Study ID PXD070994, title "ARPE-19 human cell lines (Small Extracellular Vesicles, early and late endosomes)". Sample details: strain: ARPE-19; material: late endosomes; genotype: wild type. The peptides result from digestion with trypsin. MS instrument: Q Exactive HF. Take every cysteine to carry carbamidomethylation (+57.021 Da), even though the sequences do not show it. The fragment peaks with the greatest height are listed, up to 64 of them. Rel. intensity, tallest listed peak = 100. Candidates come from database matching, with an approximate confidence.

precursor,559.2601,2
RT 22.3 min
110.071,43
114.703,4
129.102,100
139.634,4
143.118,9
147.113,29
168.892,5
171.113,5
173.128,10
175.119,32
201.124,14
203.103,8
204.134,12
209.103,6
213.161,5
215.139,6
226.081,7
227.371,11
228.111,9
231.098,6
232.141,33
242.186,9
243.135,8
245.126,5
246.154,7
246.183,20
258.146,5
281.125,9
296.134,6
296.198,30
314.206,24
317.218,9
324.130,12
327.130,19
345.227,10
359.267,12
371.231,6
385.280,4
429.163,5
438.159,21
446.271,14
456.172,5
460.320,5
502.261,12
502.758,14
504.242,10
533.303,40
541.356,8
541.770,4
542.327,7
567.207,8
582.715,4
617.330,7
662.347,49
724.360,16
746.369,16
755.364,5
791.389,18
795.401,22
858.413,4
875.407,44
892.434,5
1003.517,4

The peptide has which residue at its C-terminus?
R, that is, arginine.

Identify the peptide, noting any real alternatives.
[Gln->pyro-Glu]-QNTEESTIGR (prob. 0.99)

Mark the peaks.
662.347 is y(6) | 875.407 is y(8)-NH3 | 533.303 is y(5) | 232.141 is y(2) | 175.119 is y(1) | 438.159 is b(4)-H2O | 327.130 is b(3) | 791.389 is y(7) | 446.271 is y(4) | 345.227 is y(3) | 567.207 is b(5)-H2O | 226.081 is b(2) | 456.172 is b(4) | 892.434 is y(8)

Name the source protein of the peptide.
Zinc transporter ZIP10 (SLC39A10, Q9ULF5), residues 534 to 543.

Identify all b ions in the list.
b2, b3 and b4.

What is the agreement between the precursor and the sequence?
+0.8 ppm, based on a calculated m/z of 559.2596.

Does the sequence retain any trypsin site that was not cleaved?
No, none.